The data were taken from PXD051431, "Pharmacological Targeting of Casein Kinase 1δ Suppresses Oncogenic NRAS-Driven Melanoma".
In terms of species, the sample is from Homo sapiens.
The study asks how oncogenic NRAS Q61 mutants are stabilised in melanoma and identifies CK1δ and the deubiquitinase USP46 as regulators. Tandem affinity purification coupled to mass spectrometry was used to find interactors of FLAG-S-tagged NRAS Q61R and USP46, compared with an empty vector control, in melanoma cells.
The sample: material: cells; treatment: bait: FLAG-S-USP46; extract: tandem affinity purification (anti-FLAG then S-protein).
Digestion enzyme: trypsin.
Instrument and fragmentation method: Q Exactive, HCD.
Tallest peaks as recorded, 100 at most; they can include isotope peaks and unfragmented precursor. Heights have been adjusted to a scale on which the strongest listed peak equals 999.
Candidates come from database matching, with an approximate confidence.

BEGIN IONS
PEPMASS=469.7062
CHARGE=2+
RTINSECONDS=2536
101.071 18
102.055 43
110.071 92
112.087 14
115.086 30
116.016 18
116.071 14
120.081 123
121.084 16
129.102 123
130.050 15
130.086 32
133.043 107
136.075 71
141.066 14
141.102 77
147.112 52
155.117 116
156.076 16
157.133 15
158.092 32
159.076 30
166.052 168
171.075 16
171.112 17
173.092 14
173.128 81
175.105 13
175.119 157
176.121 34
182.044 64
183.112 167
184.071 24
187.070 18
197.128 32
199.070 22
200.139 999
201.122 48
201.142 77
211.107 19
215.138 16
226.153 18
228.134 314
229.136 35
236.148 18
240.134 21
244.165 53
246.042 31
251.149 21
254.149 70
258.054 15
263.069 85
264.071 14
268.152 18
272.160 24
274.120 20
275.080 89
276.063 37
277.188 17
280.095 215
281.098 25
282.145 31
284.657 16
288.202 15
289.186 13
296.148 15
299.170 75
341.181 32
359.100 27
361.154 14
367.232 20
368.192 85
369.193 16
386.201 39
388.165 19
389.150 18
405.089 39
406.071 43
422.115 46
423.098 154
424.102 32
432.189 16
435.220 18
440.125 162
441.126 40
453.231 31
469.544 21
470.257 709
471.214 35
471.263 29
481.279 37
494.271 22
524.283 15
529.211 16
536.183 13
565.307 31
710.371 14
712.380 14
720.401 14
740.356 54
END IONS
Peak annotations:
* 166.052 = y1 +M[Oxidation]
* 280.095 = y2 +N
* 440.125 = y3 +C[Carbamidomethyl]
* 228.134 = b2 +NI
* 299.170 = b3 +A
* 386.201 = b4 +S
* 102.055 = y1-CH4SO
* 263.069 = y2-NH3
* 422.115 = y3-H2O
* 423.098 = y3-NH3
* 536.183 = y4-NH3
* 211.107 = b2-NH3
* 282.145 = b3-NH3
* 368.192 = b4-H2O
* 481.279 = b5-H2O
* 200.139 = a2
* 141.066 = AS-H2O internal
* 159.076 = AS internal
* 173.128 = SI-CO internal
* 183.112 = SI-H2O internal
* 201.122 = SI internal
* 254.149 = IAS-H2O internal
* 272.160 = IAS internal
* 274.120 = IC[Carbamidomethyl] internal
* 275.080 = C[Carbamidomethyl]N internal
* 361.154 = SIC[Carbamidomethyl] internal
* 388.165 = IC[Carbamidomethyl]N internal
* 432.189 = ASIC[Carbamidomethyl] internal
* 133.043 = imm C(cam)
* 201.142 = a2 13C
* 229.136 = b2 13C
* 264.071 = y2-NH3 13C
* 281.098 = y2 13C
* 369.193 = b4-H2O 13C
* 424.102 = y3-NH3 13C
* 441.126 = y3 13C
Suggested sequence: NIASIC[Carbamidomethyl]NM[Oxidation] 99%
Mods: carbamidomethylation on C6 and oxidation on M8
Elemental formula: C36H63N11O14S2
Theoretical neutral mass: 937.3997 Da
Error: -2.0 ppm
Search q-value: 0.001
Source protein: Ubiquitin carboxyl-terminal hydrolase 46 (USP46, P62068)
Taxon: Homo sapiens
Order not fixed by the main ion series: N1-I2